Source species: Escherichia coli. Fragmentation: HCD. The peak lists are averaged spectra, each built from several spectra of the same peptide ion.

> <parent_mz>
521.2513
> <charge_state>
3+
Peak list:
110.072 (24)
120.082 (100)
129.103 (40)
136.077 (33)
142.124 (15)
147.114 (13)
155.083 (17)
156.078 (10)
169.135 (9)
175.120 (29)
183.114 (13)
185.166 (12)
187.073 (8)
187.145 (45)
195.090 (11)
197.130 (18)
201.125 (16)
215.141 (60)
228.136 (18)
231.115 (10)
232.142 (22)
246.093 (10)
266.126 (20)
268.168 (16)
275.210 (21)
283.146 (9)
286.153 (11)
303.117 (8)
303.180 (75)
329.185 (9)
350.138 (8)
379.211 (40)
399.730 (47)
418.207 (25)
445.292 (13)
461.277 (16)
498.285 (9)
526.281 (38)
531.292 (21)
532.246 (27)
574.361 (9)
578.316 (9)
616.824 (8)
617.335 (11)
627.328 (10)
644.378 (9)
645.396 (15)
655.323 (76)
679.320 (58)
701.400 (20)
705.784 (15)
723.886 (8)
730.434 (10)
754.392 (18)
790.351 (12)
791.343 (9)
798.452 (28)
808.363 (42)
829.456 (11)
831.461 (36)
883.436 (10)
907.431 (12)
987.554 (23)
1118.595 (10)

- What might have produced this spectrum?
  HGALFEVEFNDQR (prob. 0.99)

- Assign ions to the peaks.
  [(120.082, "immonium F"), (655.323, "b6+"), (303.180, "y2+"), (679.320, "y5+"), (808.363, "y6+"), (379.211, "b4+"), (526.281, "b5+"), (175.120, "y1+"), (532.246, "y4+"), (418.207, "y3+"), (110.072, "immonium H"), (266.126, "b3+"), (754.392, "b7+"), (790.351, "y6-H2O+"), (907.431, "y7+"), (195.090, "b2+"), (286.153, "y2-NH3+"), (627.328, "a6+"), (883.436, "b8+"), (498.285, "a5+"), (791.343, "y6-NH3+")]

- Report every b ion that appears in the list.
  b2, b3, b4, b5, b6, b7 and b8.